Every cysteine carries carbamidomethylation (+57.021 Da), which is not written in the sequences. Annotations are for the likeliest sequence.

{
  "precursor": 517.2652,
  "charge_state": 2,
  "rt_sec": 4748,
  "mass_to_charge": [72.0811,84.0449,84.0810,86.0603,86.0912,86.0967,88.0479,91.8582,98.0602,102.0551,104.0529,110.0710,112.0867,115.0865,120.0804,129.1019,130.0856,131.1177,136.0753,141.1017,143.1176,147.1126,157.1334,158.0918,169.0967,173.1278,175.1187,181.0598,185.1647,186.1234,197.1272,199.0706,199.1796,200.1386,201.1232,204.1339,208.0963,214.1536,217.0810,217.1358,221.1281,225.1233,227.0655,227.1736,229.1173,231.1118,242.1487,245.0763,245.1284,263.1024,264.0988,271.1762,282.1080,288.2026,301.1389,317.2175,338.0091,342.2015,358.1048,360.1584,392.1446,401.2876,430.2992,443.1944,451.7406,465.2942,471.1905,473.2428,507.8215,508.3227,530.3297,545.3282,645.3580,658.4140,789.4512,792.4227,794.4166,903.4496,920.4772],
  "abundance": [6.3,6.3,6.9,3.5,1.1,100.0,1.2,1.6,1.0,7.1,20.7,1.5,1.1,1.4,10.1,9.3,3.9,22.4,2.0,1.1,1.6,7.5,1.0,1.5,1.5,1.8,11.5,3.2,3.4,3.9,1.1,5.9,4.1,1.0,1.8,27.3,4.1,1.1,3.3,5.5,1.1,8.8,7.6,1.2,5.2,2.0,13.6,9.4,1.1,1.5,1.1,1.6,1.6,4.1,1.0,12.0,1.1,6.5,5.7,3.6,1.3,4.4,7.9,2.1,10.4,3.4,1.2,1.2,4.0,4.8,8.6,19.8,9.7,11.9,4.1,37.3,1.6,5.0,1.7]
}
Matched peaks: y(1) +K = 147.1126; y(2) +G = 204.1339; y(3) +L = 317.2175; y(4) +L = 430.2992; y(5) +D = 545.3282; y(6) +I = 658.4140; y(7) +M = 789.4512; b(2) +ED = 245.0763; y(1)-H2O = 129.1019; y(1)-NH3 = 130.0856; y(2)-H2O = 186.1234; b(2)-H2O = 227.0655; b(3)-H2O = 358.1048; b(4)-H2O = 471.1905; a(1) = 102.0551; a(2) = 217.0810; int. LL-CO = 199.1796; int. ID-CO = 201.1232; int. LL = 227.1736; int. ID = 229.1173; int. IDL = 342.2015; int. DMI = 360.1584; int. MIDL = 473.2428; immonium E-H2O = 84.0449; immonium K-NH3 = 84.0810; immonium L/I = 86.0967; immonium M = 104.0529
Leading candidate: EDMIDLLGK
Confidence: secure, 99%
Mods: none | Molecular formula: C44H76N10O16S | Theoretical neutral mass: 1032.5161 Da | Precursor error: -0.3 ppm | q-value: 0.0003 | Protein's organism: Saccharomyces cerevisiae | Precursor neutral mass: 1032.516 Da | Stretches of unproven order: E1-D2
Likely interfering peptide: LQFDEILR/2 at m/z 517.29, with y(1) = 175.1187; b(2) = 242.1487; y(2) = 288.2026; y(3) = 401.2876; y(4) = 530.3297; y(5) = 645.3580; y(6) = 792.4227; y(7) = 920.4772

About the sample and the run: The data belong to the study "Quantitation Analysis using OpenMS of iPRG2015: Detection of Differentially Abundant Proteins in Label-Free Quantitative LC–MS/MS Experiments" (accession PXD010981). Sample origin: Saccharomyces cerevisiae. Sample conditions: strain: S288c (ATCC 204508); material: tryptic digest of whole cells with spiked-in protein digests; spike-in mixture: sample 1. The digestion used trypsin. Spectra were acquired by HCD fragmentation; the instrument was Q Exactive.